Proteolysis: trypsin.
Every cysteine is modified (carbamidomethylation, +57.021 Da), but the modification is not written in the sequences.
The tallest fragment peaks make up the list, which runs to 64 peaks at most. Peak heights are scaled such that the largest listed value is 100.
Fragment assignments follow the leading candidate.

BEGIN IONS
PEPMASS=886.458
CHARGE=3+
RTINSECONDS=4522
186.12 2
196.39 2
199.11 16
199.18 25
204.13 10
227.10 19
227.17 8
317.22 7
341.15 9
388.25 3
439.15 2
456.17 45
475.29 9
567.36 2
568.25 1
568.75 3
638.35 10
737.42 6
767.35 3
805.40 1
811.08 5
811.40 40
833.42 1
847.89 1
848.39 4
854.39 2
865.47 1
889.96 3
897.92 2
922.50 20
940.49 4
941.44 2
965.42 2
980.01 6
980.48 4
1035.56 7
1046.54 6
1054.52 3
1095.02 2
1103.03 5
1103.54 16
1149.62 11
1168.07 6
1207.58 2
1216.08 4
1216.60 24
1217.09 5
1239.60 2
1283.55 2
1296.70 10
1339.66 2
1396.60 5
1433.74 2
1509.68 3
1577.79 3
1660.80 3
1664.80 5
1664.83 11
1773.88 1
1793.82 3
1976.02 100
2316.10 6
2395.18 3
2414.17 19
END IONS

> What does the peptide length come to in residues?
The peptide is 25 residues long.

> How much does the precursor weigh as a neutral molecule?
2656.352 Da [(m/z − 1.00728) × 3].

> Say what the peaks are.
204.13 is y2, 317.22 is y3, 388.25 is y4, 475.29 is y5, 638.35 is y6, 737.42 is y7, 865.47 is y8, 922.50 is y9, 1149.62 is y11, 1296.70 is y12, 1433.74 is y13, 1577.79 is y15, 1664.83 is y16, 1976.02 is y19, 1103.03 is y21++, 1216.08 is y23++, 227.17 is b2, 186.12 is y4-NH3++, 980.01 is y19-NH3++, 2316.10 is y22-H2O, 2414.17 is y23-NH3, 1207.58 is b12-NH3, 199.18 is a2, 199.11 is int. PT, 227.10 is int. PE, 341.15 is int. PEN, 456.17 is int. PEND

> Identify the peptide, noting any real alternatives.
LLPENDPTLSGSHFNLGQVYSALGK, very high, 99%

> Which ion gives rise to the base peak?
The peak at m/z 1976.02 is y19: the last 19 residues (PTLSGSHFNLGQVYSALGK), charge 1+.

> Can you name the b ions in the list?
b2.